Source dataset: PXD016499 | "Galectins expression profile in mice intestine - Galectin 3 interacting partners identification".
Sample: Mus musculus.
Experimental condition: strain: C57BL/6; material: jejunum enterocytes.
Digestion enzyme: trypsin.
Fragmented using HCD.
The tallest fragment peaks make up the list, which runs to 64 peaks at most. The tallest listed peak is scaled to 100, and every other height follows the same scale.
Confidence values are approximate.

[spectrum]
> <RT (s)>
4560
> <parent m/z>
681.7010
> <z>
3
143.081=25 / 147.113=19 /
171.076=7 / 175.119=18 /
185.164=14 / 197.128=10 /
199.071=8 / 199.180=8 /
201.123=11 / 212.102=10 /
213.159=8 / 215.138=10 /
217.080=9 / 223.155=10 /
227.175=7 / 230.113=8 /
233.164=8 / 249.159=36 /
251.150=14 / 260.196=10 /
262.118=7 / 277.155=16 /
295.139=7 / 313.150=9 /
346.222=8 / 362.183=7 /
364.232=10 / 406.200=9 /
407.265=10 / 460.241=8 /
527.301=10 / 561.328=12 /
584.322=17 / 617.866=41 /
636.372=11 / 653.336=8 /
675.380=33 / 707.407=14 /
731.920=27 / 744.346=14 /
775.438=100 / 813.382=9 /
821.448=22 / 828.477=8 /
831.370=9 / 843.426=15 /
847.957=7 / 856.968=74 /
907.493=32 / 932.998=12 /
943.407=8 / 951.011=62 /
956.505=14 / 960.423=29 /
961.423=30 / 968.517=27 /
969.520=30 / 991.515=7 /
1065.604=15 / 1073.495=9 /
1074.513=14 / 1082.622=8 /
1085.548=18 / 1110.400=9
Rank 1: AASTYSLDILYSGSGILRR
Posterior probability: 0.99
Could also be: none in contention
Mods: none | Matched intensity: 49% | Protein match: Microsomal triglyceride transfer protein large subunit (Mttp, O08601) | Residues: 626-644 | Organism: Mus musculus | Residues the ladder does not order: L10-R18
Peak annotations: b2 143.081, y1 175.119, int. IL-CO 199.180, int. SL 201.123, b3-H2O 212.102, int. IL 227.175, b3 230.113, int. LY-CO 249.159, int. LY 277.155, b4-H2O 313.150, y10²⁺ 561.328, y11²⁺ 617.866, y12²⁺ 675.380, y13²⁺ 731.920, y14²⁺ 775.438, y15-H2O²⁺ 847.957, y15²⁺ 856.968, y16²⁺ 907.493, y17²⁺ 951.011
Further peaks fit a co-eluting peptide: HILYGC[Carbamidomethyl]SEIFNATQFIK, 3+, precursor 681.01. Ions: y1 147.113, b2 251.150, y2 260.196, b3 364.232, y3 407.265, b4 527.301, b5 584.322, y5 636.372, y6 707.407, b6 744.346, y7 821.448, b8 960.423, y8 968.517